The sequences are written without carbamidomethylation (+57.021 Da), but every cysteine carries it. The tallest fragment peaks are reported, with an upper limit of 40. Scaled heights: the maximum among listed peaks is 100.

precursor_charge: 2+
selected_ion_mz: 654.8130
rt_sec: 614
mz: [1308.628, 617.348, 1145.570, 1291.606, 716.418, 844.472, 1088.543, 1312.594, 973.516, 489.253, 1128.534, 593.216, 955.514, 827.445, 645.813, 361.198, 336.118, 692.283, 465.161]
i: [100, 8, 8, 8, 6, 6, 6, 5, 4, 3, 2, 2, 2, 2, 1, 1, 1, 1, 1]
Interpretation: YGDEQVKQWR (prob. 0.99)
Calculated monoisotopic mass: 1307.6258 Da | Error: -11.0 ppm | Bonds covered: 8 of 9 | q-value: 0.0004 | Precursor neutral mass: 1307.611 Da
Marked peaks: y2 361.198, y3 489.253, y4 617.348, y5 716.418, y6 844.472, y7 973.516, y8 1088.543, y9 1145.570, b3 336.118, b4 465.161, b5 593.216, b6 692.283, y6-NH3 827.445, y7-H2O 955.514, y9-NH3 1128.534, p-H2O(2+) 645.813, p 1308.628

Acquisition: Proteins were subjected to digestion with trypsin. MS used: timsTOF Pro.